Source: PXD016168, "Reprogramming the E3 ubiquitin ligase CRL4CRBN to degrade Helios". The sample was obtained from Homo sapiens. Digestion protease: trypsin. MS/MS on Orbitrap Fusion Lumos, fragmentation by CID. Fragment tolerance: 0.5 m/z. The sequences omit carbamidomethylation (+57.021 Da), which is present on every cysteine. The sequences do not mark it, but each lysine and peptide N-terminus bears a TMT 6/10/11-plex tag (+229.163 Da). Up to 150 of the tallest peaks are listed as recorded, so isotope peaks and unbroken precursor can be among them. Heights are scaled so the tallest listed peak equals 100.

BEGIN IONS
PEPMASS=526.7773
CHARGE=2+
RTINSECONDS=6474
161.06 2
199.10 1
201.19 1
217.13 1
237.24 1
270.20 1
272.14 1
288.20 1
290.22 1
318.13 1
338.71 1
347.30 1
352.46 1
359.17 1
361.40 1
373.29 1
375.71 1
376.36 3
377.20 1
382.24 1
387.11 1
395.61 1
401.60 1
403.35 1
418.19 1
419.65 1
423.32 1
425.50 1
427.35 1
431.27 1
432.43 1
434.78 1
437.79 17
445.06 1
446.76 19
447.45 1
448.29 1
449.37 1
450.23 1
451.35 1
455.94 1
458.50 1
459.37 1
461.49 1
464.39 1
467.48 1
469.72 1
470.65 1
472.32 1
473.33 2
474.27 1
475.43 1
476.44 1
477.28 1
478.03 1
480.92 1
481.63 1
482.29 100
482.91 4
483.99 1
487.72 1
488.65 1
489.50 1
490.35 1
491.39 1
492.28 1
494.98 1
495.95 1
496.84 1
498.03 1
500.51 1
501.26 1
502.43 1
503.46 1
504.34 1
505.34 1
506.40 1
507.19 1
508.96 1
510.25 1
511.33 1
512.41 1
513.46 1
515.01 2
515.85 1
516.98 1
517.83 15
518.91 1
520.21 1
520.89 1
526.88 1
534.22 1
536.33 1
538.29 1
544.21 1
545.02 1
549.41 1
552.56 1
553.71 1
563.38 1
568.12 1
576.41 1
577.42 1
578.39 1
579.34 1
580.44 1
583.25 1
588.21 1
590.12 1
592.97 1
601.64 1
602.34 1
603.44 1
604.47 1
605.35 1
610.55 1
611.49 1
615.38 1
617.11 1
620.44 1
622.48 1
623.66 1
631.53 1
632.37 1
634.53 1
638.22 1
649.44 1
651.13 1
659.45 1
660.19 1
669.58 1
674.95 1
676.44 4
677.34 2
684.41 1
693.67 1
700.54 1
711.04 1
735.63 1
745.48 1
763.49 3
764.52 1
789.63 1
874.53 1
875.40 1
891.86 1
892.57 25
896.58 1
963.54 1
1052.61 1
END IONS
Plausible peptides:
1. FADLSEAA (99%)
Modifications: only the fixed ones; Theoretical neutral mass: 1051.5389 Da; Bond coverage: 2 of 7; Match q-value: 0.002; Taxon: Homo sapiens; Neutral mass: 1051.540 Da; Order not shown by the fragments: F1-S5
Identified fragments: 161.06 = y2, 517.83 = p-H2O++, 763.49 = b5, 764.52 = b5 M+1, 892.57 = b6